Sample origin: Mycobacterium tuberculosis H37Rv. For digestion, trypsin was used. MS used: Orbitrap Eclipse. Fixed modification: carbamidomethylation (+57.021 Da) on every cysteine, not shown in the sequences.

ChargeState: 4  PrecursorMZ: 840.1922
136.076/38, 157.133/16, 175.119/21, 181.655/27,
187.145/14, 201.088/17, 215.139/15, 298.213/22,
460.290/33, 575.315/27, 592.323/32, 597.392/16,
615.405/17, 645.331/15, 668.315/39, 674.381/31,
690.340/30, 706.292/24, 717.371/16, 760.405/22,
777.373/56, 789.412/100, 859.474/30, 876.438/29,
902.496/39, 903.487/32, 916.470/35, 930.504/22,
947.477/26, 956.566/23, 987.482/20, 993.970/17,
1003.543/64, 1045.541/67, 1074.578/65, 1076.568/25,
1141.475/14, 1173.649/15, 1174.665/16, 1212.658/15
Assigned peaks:
y6	690.340
y7 +S	777.373
y8 +V	876.438
y9 +A	947.477
b3 +AIL	298.213
b9	916.470
y23-H2O 2+	1212.658
a2	157.133
immonium Y	136.076
Peptide candidates: {"AILLTDSDSPTYVQLINPLVDAAAVSGETQQK": "uncertain, 60%"}
Neutral mass: 3356.740 Da
Likely interfering peptide: VLHQNPAVADPM[Oxidation]GAAFDYAAEVATIDVDALTR [z=4] - y1 175.119, y4 460.290, y5 575.315, b5 592.323, y6 674.381, b7 760.405, y7 789.412, b8 859.474, y8 902.496, y9 1003.543, b10 1045.541, y10 1074.578, y11 1173.649